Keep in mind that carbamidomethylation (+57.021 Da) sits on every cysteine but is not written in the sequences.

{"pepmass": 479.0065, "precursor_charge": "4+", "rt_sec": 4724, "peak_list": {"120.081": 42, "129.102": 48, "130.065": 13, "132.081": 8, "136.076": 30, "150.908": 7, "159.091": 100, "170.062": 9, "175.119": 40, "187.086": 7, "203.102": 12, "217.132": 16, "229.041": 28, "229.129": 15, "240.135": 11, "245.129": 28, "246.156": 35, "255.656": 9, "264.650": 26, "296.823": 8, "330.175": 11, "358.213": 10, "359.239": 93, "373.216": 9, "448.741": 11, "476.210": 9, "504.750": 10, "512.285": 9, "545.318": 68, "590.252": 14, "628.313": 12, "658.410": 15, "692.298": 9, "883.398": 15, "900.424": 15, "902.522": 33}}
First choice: KSNYNFEKPFLWLAR
Confidence in the match: 0.99
Chemical formula: C92H133N23O22 | Monoisotopic mass: 1911.9996 Da | Error: -1.4 ppm | Matched intensity: 73% | From protein: GTP-binding nuclear protein Ran (RAN, P62826) | Position in protein: 152-166 | Organism: Homo sapiens | Order taken from the database: K1-N3, Y4-E7, P9-F10
Fragment assignments:
120.08  imm. F
136.08  imm. Y
159.09  imm. W
175.12  y1
217.13  internal PF-CO
229.13  y2-NH3
245.13  internal PF
246.16  y2
264.65  y4-NH3++
330.18  b3
358.21  internal PFL
359.24  y3
476.21  b4-NH3
545.32  y4
590.25  b5-NH3
628.31  b10++
658.41  y5
883.40  b7
902.52  y7

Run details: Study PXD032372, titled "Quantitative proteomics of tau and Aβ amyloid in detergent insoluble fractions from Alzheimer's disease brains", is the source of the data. In terms of species, the sample is from Homo sapiens. Conditions of this sample: material: frontal cortex; clinical group: Alzheimer's disease. For digestion, Lys-N was used. Peptides were fragmented with HCD and the spectra were recorded on Orbitrap Eclipse.